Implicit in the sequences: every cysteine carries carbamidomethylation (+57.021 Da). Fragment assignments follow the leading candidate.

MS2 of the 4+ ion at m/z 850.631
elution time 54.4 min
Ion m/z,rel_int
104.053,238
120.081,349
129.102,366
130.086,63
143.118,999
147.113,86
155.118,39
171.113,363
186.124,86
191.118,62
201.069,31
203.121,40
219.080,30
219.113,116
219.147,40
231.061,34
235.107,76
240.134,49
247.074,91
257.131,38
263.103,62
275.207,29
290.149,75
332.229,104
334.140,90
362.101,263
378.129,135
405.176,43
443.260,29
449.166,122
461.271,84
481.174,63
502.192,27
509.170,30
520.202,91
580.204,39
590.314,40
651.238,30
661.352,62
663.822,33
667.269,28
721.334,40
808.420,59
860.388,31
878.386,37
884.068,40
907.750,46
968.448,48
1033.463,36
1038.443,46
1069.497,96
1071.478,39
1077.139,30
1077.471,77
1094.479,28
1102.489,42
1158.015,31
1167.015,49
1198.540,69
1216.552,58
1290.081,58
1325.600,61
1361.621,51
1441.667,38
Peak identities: y1 +K at 147.113, y2 +K at 275.207, y3 +G at 332.229, y4 +E at 461.271, y5 +E at 590.314, y6 +A at 661.352, y7 +F at 808.420, y8 +C at 968.448, y9 +T at 1069.497, y10 +E at 1198.540, y11++ +K at 663.822, y12 +D at 1441.667, y12++ at 721.334, y17++ at 1038.443, y18++ +K at 1102.489, y19++ +E at 1167.015, y21++ +FV at 1290.081, y21+++ at 860.388, y22++ +A at 1325.600, y22+++ at 884.068, y23+++ +A at 907.750, y26+++ +DDF at 1033.463, y27+++ +M at 1077.139, b2 +AV at 171.113, y1-H2O at 129.102, y1-NH3 at 130.086, y4-H2O at 443.260, y19-H2O++ at 1158.015, b15-NH3++ at 878.386, a2 at 143.118, internal GK at 186.124, internal FA-CO at 191.118, internal MD-CO at 219.080, internal FA at 219.113, internal DD at 231.061, internal DF-CO at 235.107, internal MD at 247.074, internal DF at 263.103, internal FAA at 290.149, internal DFA at 334.140, internal MDD at 362.101, internal DDF at 378.129, internal DFAA at 405.176, internal KCC at 449.166, internal MDDF at 509.170, internal CCKA at 520.202, imm. M at 104.053, imm. F at 120.081, y27+++ 13C at 1077.471
Sequence: AVMDDFAAFVEKCCKADDKETCFAEEGKK
Match probability: 0.99
Modifications: only the fixed ones
Chemical formula: C144H223N37O50S4
Share of listed intensity explained: 90%
Backbone bonds with an ion: 20 of 28
Source protein: Albumin (ALB, P02768)
Location: 570-598
Taxon: Homo sapiens
Order taken from the database: A1-V2, D4-F6, F9-V10, C13-D17

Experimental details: This sample is of Homo sapiens origin. The sample: material: peripheral blood mononuclear cell culture supernatant; treatment: untreated control; extract: secreted proteins; method: Q Exactive shotgun proteomics. The protease used was trypsin. Fragmentation technique: HCD.